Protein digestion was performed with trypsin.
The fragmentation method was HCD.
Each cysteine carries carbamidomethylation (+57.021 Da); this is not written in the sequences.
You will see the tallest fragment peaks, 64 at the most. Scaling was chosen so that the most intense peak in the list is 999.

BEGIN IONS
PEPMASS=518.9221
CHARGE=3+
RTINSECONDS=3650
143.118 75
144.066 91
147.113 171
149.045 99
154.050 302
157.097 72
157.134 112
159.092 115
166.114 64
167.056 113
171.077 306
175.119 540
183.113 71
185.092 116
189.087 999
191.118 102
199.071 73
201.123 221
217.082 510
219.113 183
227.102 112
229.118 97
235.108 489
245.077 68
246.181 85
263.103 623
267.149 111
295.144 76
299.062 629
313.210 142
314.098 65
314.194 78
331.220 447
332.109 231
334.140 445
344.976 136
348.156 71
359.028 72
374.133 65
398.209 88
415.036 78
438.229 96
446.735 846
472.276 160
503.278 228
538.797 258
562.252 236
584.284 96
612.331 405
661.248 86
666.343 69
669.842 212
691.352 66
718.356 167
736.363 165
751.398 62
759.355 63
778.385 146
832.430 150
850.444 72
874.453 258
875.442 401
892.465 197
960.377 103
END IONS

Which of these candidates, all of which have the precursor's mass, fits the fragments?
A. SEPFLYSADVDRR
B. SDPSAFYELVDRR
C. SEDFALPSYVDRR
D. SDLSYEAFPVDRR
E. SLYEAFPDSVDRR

It's C: SEDFALPSYVDRR.

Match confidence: 0.99
Peak annotations: a2 (189.09) | y7^2+ (446.74) | DF internal (263.10) | y1 (175.12) | b2 (217.08) | DF-CO internal (235.11) | y2 (331.22) | DFA internal (334.14) | y10^2+ (612.33) | y7-NH3 (875.44) | y9^2+ (538.80) | y7-H2O (874.45) | PSYVD internal (562.25) | b3 (332.11) | y8^2+ (503.28) | y11^2+ (669.84) | y7 (892.47) | FA internal (219.11) | PSYVDR internal (718.36) | y6-NH3 (778.39) | y2-H2O (313.21) | PS internal (185.09) | FA-CO internal (191.12) | y6^2+ (398.21) | y2-NH3 (314.19) | b2-H2O (199.07) | PS-CO internal (157.10) | PSY internal (348.16) | ED internal (245.08) | y5-NH3 (691.35) | b3-H2O (314.10) | y2^2+ (166.11)